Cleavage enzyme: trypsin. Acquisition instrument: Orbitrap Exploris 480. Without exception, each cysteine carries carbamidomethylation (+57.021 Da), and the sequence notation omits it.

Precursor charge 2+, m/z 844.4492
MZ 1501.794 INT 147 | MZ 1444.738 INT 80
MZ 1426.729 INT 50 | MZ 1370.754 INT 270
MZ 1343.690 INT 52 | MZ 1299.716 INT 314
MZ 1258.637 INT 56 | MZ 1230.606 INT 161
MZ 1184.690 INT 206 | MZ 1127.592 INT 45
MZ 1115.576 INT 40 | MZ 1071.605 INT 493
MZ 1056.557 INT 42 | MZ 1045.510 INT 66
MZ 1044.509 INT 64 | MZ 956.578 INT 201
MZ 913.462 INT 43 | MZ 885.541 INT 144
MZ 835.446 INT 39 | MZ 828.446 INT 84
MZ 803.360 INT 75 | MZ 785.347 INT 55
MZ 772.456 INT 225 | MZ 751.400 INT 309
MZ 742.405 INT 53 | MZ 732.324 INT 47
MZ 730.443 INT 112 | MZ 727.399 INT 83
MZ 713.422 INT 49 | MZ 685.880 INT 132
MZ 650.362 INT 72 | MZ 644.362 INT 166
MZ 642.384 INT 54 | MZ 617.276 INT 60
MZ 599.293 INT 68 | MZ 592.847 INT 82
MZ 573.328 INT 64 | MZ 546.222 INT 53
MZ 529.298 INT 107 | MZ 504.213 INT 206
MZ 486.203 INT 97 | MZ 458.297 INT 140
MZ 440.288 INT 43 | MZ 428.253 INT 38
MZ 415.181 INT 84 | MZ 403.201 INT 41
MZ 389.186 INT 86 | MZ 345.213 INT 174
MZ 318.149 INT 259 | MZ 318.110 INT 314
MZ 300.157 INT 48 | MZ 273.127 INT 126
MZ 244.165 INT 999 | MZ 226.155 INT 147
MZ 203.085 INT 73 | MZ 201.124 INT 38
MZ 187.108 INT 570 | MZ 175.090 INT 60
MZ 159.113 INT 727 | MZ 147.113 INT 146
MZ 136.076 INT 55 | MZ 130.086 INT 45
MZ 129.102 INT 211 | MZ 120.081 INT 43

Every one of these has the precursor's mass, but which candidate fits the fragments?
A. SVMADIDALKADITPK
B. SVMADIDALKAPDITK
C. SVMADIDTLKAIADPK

Candidate A: SVMADIDALKADITPK. Matched fragment ions of the b and y series: 28 for A, 22 for B and 18 for C.

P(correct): 0.99
Peak assignments:
129.10 → y(1)-H2O
130.09 → y(1)-NH3
147.11 → y(1)
159.11 → a(2)
175.09 → int MA-CO
187.11 → b(2)
203.09 → int MA
226.16 → y(2)-H2O
244.17 → y(2)
300.16 → int ADI
318.11 → int MAD
318.15 → b(3)
345.21 → y(3)
389.19 → b(4)
415.18 → int ADID
428.25 → int DALK
440.29 → y(4)-H2O
458.30 → y(4)
486.20 → b(5)-H2O
504.21 → b(5)
573.33 → y(5)
592.85 → y(11)++
644.36 → y(6)
650.36 → y(12)++
685.88 → y(13)++
732.32 → b(7)
751.40 → y(14)++
772.46 → y(7)
785.35 → b(8)-H2O
803.36 → b(8)
835.45 → precursor-H2O++
885.54 → y(8)
956.58 → y(9)
1071.61 → y(10)
1115.58 → b(11)
1184.69 → y(11)
1230.61 → b(12)
1299.72 → y(12)
1343.69 → b(13)
1370.75 → y(13)
1426.73 → b(14)-H2O
1444.74 → b(14)
1501.79 → y(14)